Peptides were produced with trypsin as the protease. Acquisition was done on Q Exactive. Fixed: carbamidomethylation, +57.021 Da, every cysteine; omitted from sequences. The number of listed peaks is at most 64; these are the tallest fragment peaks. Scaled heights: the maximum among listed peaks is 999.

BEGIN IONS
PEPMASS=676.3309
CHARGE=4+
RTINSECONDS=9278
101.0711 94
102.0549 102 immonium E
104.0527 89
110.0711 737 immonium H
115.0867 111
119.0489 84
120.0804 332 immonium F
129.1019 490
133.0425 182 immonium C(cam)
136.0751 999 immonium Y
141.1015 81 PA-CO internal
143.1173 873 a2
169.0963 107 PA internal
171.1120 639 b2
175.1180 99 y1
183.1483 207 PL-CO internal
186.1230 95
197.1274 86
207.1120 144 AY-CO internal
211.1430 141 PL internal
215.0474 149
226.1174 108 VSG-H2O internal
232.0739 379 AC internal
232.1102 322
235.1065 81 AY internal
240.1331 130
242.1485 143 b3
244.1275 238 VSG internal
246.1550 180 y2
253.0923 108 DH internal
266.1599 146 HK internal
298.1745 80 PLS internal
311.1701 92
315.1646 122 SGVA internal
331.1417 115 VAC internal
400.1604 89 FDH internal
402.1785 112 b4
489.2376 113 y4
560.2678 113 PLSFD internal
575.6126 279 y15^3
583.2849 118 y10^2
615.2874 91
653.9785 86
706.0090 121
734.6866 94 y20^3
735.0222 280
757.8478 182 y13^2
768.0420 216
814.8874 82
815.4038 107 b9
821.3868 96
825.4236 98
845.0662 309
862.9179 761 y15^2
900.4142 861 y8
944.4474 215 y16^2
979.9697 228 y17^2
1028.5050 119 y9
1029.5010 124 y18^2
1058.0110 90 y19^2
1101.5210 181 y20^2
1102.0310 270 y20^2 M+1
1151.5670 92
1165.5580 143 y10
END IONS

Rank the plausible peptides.
AVACVSGVAYPLSFDHKPANENEAR - very strong, 99%

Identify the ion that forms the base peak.
The ion observed at m/z 136.0751 is immonium Y. It represents the immonium ion of tyrosine.

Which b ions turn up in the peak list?
b2, b3, b4 and b9.

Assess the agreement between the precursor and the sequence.
Computed m/z 676.3302, giving +1.0 ppm error.

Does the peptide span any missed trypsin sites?
Zero.